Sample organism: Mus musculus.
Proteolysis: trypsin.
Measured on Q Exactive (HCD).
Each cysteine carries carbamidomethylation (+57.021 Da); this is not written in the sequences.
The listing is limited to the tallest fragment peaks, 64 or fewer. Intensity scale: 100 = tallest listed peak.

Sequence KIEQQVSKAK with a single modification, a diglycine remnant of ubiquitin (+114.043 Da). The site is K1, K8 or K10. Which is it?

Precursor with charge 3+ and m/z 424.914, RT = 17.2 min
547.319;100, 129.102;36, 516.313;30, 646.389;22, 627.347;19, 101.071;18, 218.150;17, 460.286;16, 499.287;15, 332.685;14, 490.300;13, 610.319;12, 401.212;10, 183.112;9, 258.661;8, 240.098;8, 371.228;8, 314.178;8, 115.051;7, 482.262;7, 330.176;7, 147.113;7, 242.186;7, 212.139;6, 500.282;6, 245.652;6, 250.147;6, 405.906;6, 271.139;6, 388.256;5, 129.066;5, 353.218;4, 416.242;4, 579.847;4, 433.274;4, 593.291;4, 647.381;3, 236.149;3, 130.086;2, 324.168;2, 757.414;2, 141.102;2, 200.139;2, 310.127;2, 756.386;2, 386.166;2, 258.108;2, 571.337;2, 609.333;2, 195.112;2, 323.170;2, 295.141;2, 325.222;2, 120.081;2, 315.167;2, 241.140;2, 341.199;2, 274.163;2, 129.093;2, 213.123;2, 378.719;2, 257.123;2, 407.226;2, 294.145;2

It is K8, and not K10, that fits y1 at 147.113 and y2 at 218.150. K8 accounts for y4 at 547.319, b5 at 627.347 and y5 at 646.389, which K1 cannot do. Localized to K8: KIEQQVSK[GG]AK.

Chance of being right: 99%
Fragment assignments:
y1: 147.113
y2: 218.150
y3: 460.286
y4: 547.319
y4²⁺: 274.163
y5: 646.389
b2: 242.186
b3: 371.228
b4: 499.287
b4²⁺: 250.147
b5: 627.347
b5²⁺: 314.178
b7²⁺: 407.226
y1-H2O: 129.102
y1-NH3: 130.086
y2-H2O: 200.139
y6-NH3: 757.414
y6-H2O²⁺: 378.719
b3-H2O: 353.218
b4-NH3: 482.262
b4-H2O²⁺: 241.140
b5-H2O: 609.333
b5-NH3: 610.319
int(EQ-H2O): 240.098
int(QQ): 257.123
int(EQ): 258.108
int(QVS): 315.167
int(SK[GG]): 330.176
int(EQQ): 386.166
int(SK[GG]A): 401.212
int(VSK[GG]A): 500.282
Q immonium: 101.071